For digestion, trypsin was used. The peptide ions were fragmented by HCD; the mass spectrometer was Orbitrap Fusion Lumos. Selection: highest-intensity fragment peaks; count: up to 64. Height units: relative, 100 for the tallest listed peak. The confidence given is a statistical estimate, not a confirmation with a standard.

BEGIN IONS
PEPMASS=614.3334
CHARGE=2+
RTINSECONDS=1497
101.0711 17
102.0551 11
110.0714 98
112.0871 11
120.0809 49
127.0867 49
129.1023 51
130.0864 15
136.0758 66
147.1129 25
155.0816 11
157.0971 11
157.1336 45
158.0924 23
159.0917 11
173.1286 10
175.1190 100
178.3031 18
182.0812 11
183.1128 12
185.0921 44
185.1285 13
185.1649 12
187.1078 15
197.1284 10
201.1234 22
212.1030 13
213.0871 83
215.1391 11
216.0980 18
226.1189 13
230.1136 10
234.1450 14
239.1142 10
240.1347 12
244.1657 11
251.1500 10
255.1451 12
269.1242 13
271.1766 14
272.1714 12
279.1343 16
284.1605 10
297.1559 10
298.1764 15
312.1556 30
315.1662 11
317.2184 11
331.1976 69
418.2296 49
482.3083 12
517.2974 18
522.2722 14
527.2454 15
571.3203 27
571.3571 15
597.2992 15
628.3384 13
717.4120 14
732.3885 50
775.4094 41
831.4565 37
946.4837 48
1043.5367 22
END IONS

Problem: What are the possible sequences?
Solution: ALPDVSQVSPSK
Probability: 99%

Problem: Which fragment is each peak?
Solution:
| m/z | ion |
|---|---|
| 331.1976 | y3+ |
| 129.1023 | y1-H2O+ |
| 732.3885 | y7+ |
| 418.2296 | y4+ |
| 946.4837 | y9+ |
| 157.1336 | a2+ |
| 831.4565 | y8+ |
| 312.1556 | internal PDV |
| 147.1129 | y1+ |
| 1043.5367 | y10+ |
| 517.2974 | y5+ |
| 101.0711 | imm. Q |
| 527.2454 | internal PDVSQ |
| 130.0864 | y1-NH3+ |
| 234.1450 | y2+ |
| 522.2722 | y10++ |
| 185.1285 | b2+ |
| 315.1662 | internal VSQ |
| 297.1559 | internal VSQ-H2O |
| 284.1605 | internal VSP |

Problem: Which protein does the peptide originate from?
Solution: Allantoate amidinohydrolase (O3P69_005673, A0AAW0U817), residues 204 to 215.